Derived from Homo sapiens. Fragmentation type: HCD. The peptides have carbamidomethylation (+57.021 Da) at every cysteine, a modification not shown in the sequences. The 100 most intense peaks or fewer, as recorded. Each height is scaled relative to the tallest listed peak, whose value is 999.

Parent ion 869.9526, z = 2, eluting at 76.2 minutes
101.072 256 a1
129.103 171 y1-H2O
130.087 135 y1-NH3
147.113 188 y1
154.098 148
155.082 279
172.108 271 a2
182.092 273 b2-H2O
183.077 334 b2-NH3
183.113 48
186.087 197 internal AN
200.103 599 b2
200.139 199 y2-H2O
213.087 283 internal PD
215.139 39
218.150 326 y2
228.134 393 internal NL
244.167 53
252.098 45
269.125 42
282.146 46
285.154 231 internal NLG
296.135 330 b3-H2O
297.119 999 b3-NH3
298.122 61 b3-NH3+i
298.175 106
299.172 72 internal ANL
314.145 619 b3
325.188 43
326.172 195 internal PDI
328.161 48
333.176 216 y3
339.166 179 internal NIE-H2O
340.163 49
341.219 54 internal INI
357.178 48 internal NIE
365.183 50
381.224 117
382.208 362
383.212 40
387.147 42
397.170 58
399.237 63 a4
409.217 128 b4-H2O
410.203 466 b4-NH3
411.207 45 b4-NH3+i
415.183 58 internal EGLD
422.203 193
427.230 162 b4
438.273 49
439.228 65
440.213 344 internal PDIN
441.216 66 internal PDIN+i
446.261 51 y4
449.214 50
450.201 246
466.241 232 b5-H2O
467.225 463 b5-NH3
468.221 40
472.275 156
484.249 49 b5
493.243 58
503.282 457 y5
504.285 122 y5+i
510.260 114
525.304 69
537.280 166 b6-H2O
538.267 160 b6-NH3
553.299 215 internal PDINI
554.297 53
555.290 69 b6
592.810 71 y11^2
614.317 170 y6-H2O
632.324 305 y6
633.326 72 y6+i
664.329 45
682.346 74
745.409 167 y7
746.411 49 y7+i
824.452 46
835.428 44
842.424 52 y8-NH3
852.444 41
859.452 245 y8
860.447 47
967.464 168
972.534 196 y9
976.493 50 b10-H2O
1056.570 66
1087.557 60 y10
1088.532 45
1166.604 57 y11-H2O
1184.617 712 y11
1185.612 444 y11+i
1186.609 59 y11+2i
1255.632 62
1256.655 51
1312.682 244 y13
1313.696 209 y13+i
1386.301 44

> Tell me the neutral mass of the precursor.
Neutral mass: 1737.891 Da; formula: (m/z − 1.00728) × 2.

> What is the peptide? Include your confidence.
QANLGAPDINIEGLDAK
Est. probability: 0.99